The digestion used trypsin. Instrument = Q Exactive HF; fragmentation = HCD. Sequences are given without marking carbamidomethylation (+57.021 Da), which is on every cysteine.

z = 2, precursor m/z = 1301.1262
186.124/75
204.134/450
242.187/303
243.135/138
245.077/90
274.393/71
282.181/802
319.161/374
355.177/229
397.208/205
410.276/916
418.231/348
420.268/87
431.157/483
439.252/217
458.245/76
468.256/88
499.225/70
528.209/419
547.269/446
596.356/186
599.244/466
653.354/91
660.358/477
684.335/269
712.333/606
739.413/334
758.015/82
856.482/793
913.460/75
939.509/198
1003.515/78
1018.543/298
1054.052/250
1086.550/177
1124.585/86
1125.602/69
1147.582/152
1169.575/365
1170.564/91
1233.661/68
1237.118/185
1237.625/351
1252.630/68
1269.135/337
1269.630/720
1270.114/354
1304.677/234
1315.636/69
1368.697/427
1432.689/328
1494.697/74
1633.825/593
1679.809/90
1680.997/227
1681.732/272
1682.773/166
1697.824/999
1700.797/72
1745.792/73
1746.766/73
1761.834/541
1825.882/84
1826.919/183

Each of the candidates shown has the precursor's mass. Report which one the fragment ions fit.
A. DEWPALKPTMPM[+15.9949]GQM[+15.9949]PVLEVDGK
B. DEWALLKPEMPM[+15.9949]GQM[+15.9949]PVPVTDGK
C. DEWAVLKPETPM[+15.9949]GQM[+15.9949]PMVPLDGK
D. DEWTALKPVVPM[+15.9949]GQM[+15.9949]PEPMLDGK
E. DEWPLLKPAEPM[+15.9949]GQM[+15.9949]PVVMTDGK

DEWPALKPTMPM[+15.9949]GQM[+15.9949]PVLEVDGK, listed as A. Number of matched b and y ions: 16 for A, 5 for B, 8 for C, 4 for D and 5 for E.

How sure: confident
Identified fragments:
* 204.134 = y2
* 319.161 = y3
* 418.231 = y4
* 547.269 = y5
* 660.358 = y6
* 856.482 = y8
* 1003.515 = y9
* 1432.689 = y13
* 1761.834 = y16
* 245.077 = b2
* 431.157 = b3
* 528.209 = b4
* 599.244 = b5
* 712.333 = b6
* 1169.575 = b10
* 1745.792 = b15
* 186.124 = y2-H2O
* 1697.824 = y16-CH4SO
* 684.335 = a6
* 1269.135 = prec-CH4SO++
* 282.181 = int(PAL)
* 355.177 = int(WPA)
* 410.276 = int(PALK)
* 458.245 = int(KPTM)
* 653.354 = int(PVLEVD)
* 1269.630 = prec-CH4SO++ M+1